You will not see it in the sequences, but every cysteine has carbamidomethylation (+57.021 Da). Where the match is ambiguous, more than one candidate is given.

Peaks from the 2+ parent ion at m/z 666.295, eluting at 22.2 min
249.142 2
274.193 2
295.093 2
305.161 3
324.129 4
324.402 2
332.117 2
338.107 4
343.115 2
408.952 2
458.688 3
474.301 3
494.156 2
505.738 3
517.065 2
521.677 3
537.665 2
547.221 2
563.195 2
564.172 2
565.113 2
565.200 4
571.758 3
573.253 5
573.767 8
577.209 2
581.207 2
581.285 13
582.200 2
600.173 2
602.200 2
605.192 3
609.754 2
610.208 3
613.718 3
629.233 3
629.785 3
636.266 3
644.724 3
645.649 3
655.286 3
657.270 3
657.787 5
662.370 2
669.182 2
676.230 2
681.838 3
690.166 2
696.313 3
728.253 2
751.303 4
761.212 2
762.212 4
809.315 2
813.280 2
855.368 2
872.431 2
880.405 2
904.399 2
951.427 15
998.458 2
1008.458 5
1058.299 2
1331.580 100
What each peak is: 581.29: y5 | 696.31: y6 | 951.43: y9 | 1008.46: y10 | 573.25: y11++ | 324.13: b3 | 636.27: b7 | 751.30: b8 | 305.16: y2-NH3 | 547.22: b6-H2O | 657.79: parent-NH3++ | 1331.58: parent
Ranked matches:
#1 ADHGPSAN[Deamidated]GMAFR, 70%
Measured neutral mass: 1330.575 Da

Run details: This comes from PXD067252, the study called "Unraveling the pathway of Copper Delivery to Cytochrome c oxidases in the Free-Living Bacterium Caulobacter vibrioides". The sample derives from Caulobacter vibrioides NA1000. The sample: strain: NA1000; material: whole cells. Proteins were subjected to digestion with trypsin. Spectrometer: timsTOF Pro.